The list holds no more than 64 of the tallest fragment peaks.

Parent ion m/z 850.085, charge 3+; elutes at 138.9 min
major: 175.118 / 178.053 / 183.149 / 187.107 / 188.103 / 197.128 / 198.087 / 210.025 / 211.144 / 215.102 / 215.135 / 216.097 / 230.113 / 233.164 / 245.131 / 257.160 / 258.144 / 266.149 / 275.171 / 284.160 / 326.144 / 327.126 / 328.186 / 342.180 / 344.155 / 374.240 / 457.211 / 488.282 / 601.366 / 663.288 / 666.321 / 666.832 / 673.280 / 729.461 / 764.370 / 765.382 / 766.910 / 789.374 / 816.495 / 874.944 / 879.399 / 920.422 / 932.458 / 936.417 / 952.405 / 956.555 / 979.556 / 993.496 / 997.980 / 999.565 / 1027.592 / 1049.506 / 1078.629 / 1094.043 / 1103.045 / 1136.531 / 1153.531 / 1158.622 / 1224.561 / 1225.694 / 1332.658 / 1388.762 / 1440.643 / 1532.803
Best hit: NTQPIMN[Deamidated]TN[Deamidated]GSYFVYSKLNVQK
Estimated confidence: very strong
Modified residues: deamidation on N7 and deamidation on N9
Calculated mass: 2547.2315 Da
Intensity explained: 57%
Bonds covered: 16 of 21
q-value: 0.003
Precursor neutral mass: 2547.233 Da
Residues the ladder does not order: N1-T2, P4-I5, T8-N9, G10-S11, Q21-K22
Marked peaks: y2 at 275.171; y3 at 374.240; y4 at 488.282; y5 at 601.366; y6 at 729.461; y7 at 816.495; y8 at 979.556; y9 at 1078.629; y10 at 1225.694; y11 at 1388.762; y13 at 1532.803; y13(2+) at 766.910; y15(2+) at 874.944; y16(2+) at 932.458; y17(2+) at 997.980; y19(2+) at 1103.045; b2 at 216.097; b3 at 344.155; y2-H2O at 257.160; y2-NH3 at 258.144; y19-H2O(2+) at 1094.043; b2-H2O at 198.087; b3-H2O at 326.144; b3-NH3 at 327.126; a2 at 188.103; internal-PI-CO at 183.149; internal-PI at 211.144; internal-TQ at 230.113; internal-IM at 245.131; internal-PIMN[Deamidated] at 457.211

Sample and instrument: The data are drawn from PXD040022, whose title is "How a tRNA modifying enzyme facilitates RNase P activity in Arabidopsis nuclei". The analysed material came from Nicotiana benthamiana. The study examines protein partners of Arabidopsis nuclear RNase P and RNase Z, focusing on the tRNA methyltransferase TRM1A. Tagged Arabidopsis TRM1A (CFP-HA) was transiently expressed in Nicotiana benthamiana leaves, alone or together with FLAG-tagged nuclear RNase Z (TRZ3), and co-purifying proteins were identified by immunoprecipitation and mass spectrometry in triplicate. Transient expression in N. benthamiana leaves; anti-HA and/or anti-FLAG immunoprecipitation; eluted proteins trypsin digested; nanoLC-ESI-MS/MS on Q Exactive Plus. Sample conditions: material: leaves; extract: immunoprecipitation. Protease used: trypsin.